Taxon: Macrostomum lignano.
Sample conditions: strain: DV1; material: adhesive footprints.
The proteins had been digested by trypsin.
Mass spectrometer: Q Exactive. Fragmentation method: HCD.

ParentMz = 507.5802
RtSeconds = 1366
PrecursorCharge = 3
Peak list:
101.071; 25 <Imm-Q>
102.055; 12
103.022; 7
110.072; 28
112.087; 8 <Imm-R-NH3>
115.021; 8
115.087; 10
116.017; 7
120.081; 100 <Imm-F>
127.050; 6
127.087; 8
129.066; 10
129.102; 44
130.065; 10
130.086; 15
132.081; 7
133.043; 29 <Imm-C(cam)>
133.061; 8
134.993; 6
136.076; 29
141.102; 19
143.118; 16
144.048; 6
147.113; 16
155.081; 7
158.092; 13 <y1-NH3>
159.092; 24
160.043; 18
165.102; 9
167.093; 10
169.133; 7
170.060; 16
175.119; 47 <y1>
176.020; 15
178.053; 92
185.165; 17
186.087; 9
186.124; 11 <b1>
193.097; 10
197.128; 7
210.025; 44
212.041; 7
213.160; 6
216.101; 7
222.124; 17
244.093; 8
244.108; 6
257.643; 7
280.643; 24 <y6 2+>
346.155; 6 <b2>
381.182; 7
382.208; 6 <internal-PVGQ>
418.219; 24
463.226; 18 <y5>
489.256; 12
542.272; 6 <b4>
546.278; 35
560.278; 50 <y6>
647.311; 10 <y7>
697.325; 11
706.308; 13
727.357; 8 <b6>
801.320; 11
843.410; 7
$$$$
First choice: [Carbamidomethyl]-KC[Carbamidomethyl]PVGQFSPGSGSR (moderate); else K[Carbamidomethyl]C[Carbamidomethyl]PVGQFSPGSGSR (very weak)
Too few site-determining ions to place the modification firmly.
Protein match: MACPF domain-containing protein (BOX15_Mlig022132g2, A0A267E1U5)
Taxon: Macrostomum lignano
Observed mass: 1519.719 Da